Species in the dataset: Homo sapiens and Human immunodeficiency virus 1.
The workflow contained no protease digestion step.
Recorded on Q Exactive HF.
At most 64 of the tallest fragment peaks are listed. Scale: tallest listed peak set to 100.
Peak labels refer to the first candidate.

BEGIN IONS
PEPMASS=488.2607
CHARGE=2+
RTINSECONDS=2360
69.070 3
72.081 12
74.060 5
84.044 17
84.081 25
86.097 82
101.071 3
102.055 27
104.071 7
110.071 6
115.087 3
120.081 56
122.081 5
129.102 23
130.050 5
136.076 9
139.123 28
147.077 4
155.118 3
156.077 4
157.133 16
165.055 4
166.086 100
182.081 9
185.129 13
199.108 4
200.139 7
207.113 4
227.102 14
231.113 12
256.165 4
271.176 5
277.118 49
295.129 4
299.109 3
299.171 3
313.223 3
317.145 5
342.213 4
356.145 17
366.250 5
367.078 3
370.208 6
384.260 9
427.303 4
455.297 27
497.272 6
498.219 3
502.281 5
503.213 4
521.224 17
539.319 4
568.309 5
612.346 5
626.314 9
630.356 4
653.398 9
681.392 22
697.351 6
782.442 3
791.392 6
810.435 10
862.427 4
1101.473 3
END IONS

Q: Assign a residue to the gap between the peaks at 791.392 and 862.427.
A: For a gap of 71.035, the match is alanine (A), with residue mass 71.037.

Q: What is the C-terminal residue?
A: Residue: phenylalanine (F).

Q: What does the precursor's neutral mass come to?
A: The value is 974.507 Da, the product of (m/z − 1.00728) and 2.

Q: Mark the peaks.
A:
  166.086 y1
  86.097 imm(L/I)
  120.081 imm(F)
  277.118 y2-H2O
  102.055 imm(E)
  455.297 b5
  84.081 imm(K-NH3)
  681.392 b7
  356.145 int PEE
  521.224 y4
  84.044 imm(E-H2O)
  157.133 a2
  227.102 int PE
  185.129 b2
  810.435 b8
  653.398 a7
  384.260 b4
  200.139 int AK
  791.392 y7
  366.250 b4-H2O
  271.176 int AKA
  199.108 int PE-CO
  503.213 y4-H2O
  295.129 y2
  862.427 y8
  342.213 int AKAA
  427.303 a5
  313.223 b3
  782.442 a8

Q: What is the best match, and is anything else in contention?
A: IAKAAPEEF, 99%

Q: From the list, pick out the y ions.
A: y1, y2, y4, y7 and y8.

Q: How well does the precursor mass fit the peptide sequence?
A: Calculated m/z 488.2609 implies an error of -0.5 ppm.